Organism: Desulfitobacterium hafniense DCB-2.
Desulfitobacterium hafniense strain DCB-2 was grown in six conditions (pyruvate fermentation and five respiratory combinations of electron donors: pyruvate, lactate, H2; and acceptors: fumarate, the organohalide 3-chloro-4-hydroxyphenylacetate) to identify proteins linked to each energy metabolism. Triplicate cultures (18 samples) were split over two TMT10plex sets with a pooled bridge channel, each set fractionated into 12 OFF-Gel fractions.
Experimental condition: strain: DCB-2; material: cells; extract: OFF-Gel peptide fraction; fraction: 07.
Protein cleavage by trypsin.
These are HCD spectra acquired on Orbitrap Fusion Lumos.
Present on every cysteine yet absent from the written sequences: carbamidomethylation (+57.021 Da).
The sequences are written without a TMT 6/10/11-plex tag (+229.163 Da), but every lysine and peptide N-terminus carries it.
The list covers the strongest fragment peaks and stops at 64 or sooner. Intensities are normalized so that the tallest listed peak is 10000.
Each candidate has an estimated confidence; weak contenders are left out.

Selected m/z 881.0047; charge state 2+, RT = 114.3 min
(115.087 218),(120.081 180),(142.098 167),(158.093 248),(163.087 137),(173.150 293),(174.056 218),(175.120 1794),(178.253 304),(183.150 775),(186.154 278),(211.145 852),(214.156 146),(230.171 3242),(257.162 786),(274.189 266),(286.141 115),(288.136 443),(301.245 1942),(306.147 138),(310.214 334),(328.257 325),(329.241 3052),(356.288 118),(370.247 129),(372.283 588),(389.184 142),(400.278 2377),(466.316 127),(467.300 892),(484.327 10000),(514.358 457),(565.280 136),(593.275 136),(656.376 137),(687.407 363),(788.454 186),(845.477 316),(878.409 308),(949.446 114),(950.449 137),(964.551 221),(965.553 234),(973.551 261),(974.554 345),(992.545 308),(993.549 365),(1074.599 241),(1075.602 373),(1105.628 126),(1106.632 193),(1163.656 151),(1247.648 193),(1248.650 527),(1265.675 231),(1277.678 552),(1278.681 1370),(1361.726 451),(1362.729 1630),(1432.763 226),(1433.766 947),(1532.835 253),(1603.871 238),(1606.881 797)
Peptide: VAPW(kyn)TGFLGDPIVR
Confidence: 90%
Mods: oxidation to kynurenine on W4; Molecular formula: C80[13C]4H130N19[15N]O21; Precursor error: +7.1 ppm; Backbone bonds with an ion: 10 of 13; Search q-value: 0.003; Protein match: CO-methylating acetyl-CoA synthase (Dhaf_2797, B8FXA2); Location: 126-139; Taxon: Desulfitobacterium hafniense; Precursor neutral mass: 1759.995 Da; Residues the ladder does not order: P3-W4, G9-D10, P11-I12
Assigned peaks: y1 +R at 175.120; y2 +V at 274.189; y4 +PI at 484.327; y6 +GD at 656.376; y9 +GFL at 973.551; y10 +T at 1074.599; y12 +PW(kyn) at 1361.726; y13 +A at 1432.763; b1 +V at 329.241; b2 +A at 400.278; b4 +PW(kyn) at 687.407; b5 +T at 788.454; b6 +G at 845.477; b7 +F at 992.545; b8 +L at 1105.628; b10 +GD at 1277.678; y1-NH3 at 158.093; y2-NH3 at 257.162; y3-NH3 at 370.247; y4-H2O at 466.316; y4-NH3 at 467.300; y11-NH3 at 1247.648; a1 at 301.245; a2 at 372.283; a7 at 964.551; int. PI-CO at 183.150; int. PI at 211.145; int. LGD at 286.141; int. PW(kyn) at 288.136; int. TGF at 306.147; int. PIV at 310.214; int. PW(kyn)T at 389.184; int. PW(kyn)TGF at 593.275; imm F at 120.081; cleaved tag at 230.171; a7 iso1 at 965.553; b7 iso1 at 993.549